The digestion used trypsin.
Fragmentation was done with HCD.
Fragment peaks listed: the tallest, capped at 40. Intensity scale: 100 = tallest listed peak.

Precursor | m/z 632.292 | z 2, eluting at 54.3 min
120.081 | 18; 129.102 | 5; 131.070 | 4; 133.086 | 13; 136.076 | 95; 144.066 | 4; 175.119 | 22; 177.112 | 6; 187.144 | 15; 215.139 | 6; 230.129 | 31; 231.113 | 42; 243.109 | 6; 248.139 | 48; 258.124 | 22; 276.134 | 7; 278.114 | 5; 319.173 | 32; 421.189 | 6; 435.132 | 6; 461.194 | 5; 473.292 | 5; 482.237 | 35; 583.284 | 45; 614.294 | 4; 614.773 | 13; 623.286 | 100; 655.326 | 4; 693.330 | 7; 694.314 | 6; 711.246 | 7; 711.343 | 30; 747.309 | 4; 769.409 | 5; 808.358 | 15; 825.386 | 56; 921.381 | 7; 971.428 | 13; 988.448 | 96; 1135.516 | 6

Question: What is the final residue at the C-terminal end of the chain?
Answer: Arginine, written R.

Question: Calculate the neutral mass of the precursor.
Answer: The value is 1262.569 Da, the product of (m/z − 1.00728) and 2.

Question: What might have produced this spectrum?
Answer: {"QFYNQTYGSR": 0.99}

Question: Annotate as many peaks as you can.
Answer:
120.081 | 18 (imm(F)); 129.102 | 5 (?); 131.070 | 4 (?); 133.086 | 13 (?); 136.076 | 95 (imm(Y)); 144.066 | 4 (?); 175.119 | 22 (y1); 177.112 | 6 (?); 187.144 | 15 (?); 215.139 | 6 (?); 230.129 | 31 (?); 231.113 | 42 (?); 243.109 | 6 (internal NQ); 248.139 | 48 (a2); 258.124 | 22 (b2-H2O); 276.134 | 7 (b2); 278.114 | 5 (internal YN); 319.173 | 32 (y3); 421.189 | 6 (b3-H2O); 435.132 | 6 (?); 461.194 | 5 (?); 473.292 | 5 (?); 482.237 | 35 (y4); 583.284 | 45 (y5); 614.294 | 4 (?); 614.773 | 13 (?); 623.286 | 100 (parent-H2O++); 655.326 | 4 (?); 693.330 | 7 (y6-H2O); 694.314 | 6 (y6-NH3); 711.246 | 7 (?); 711.343 | 30 (y6); 747.309 | 4 (?); 769.409 | 5 (?); 808.358 | 15 (y7-NH3); 825.386 | 56 (y7); 921.381 | 7 (?); 971.428 | 13 (y8-NH3); 988.448 | 96 (y8); 1135.516 | 6 (y9)

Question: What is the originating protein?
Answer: OTU domain-containing protein 4 (OTUD4, Q01804), residues 1041 to 1050.

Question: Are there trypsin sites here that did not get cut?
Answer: No site was missed.